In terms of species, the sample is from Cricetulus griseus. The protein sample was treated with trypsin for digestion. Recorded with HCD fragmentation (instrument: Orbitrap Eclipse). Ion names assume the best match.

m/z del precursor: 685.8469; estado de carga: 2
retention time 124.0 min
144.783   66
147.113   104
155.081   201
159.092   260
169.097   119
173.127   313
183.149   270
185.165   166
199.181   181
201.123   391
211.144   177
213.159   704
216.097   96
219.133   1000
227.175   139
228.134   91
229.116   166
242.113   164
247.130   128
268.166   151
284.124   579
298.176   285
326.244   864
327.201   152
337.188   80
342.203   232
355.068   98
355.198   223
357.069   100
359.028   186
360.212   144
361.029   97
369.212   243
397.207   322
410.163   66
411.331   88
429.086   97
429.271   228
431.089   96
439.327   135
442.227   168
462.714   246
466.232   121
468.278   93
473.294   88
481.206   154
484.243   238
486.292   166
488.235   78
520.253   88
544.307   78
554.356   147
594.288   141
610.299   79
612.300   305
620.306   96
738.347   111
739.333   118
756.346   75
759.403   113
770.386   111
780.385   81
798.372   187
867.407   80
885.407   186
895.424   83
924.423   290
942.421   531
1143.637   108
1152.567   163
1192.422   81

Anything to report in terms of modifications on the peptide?
No.

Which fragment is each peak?
y2 +SL 219.133; y4 +PL 429.271; y5 +G 486.292; y7 +WS 759.403; b2 +PA 169.097; b3 +D 284.124; b4 +I 397.207; b5 +S 484.243; b6 +Q 612.300; b7 +W 798.372; b8 +S 885.407; b9 +G 942.421; b11 +PL 1152.567; y2-H2O 201.123; y5-H2O 468.278; b5-H2O 466.232; b6-H2O 594.288; b8-H2O 867.407; b9-H2O 924.423; a4 369.212; a7 770.386; SGP internal 242.113; GPL internal 268.166; PLS internal 298.176; SGPL internal 355.198; imm W 159.092

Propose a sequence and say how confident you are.
PADISQWSGPLSL [0.99]

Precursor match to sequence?
The calculated m/z comes out at 685.8512, for an error of -6.2 ppm.

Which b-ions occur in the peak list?
b2, b3, b4, b5, b6, b7, b8, b9 and b11.

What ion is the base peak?
Identity of m/z 219.133: y2 - the last 2 residues (SL), charge 1+.